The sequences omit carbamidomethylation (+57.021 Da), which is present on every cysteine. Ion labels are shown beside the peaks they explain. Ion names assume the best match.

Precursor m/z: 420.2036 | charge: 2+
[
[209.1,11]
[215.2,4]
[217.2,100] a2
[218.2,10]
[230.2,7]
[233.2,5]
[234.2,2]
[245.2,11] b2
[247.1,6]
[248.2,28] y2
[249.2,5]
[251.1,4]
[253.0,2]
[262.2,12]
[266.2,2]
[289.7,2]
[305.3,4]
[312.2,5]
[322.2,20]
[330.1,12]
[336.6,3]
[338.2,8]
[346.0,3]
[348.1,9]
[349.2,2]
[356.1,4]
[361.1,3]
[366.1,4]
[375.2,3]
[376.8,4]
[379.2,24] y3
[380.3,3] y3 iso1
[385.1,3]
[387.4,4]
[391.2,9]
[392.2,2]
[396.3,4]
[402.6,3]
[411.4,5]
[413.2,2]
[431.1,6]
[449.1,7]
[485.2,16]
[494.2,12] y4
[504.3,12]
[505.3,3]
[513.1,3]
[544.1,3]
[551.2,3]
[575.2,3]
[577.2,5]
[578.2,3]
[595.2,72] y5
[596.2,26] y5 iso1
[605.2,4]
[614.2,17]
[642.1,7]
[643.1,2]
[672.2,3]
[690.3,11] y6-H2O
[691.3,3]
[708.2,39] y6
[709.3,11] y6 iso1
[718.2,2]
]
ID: MLTDMTK (very strong, 99%)
Molecular formula: C34H62N8O12S2
Calculated mass: 838.3929 Da
Precursor mass error: -0.3 ppm
Share of listed intensity explained: 54%
Protein: Aerobic glycerol-3-phosphate dehydrogenase (glpD, P18158)

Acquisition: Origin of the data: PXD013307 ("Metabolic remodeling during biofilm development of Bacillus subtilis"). This sample is of Bacillus subtilis subsp. subtilis NCIB 3610 = ATCC 6051 = DSM 10 origin. Recorded for this sample: strain: NCIB 3610; material: pellicle biofilm cells; time: 32 h. Proteolytic enzyme: trypsin. Dissociation method: HCD. Fragment m/z values are accurate only to about 0.5.